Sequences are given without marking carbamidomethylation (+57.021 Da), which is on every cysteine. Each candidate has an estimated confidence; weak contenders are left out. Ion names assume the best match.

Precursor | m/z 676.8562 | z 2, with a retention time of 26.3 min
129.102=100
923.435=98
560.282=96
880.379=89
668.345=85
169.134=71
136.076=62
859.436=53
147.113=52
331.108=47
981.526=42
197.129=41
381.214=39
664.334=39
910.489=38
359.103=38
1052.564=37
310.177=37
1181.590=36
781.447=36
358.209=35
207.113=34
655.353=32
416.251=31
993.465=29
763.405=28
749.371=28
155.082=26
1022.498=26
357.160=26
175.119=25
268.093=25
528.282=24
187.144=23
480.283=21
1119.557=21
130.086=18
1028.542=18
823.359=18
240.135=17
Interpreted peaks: {"y1-H2O": 129.102, "parent-NH3^2": 668.345, "immonium Y": 136.076, "y1": 147.113, "y9": 981.526, "y3": 381.214, "y8": 910.489, "y10": 1052.564, "y2": 310.177, "y7": 781.447, "y4": 480.283, "y1-NH3": 130.086}
Peptide matches:
- [Carbamyl]-KEAAESTLVAYK | possible, 60%
- K[Carbamyl]EAAESTLVAYK | unlikely, 30%
Too few site-determining ions to place the modification firmly.
Observed mass: 1351.698 Da

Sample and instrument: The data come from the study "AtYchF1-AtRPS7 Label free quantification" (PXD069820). Source species: Arabidopsis thaliana. Experimental condition: material: whole seedlings; time: 11 days old. The sample was digested using trypsin. Precursors were fragmented using HCD; instrument: Orbitrap Fusion Lumos.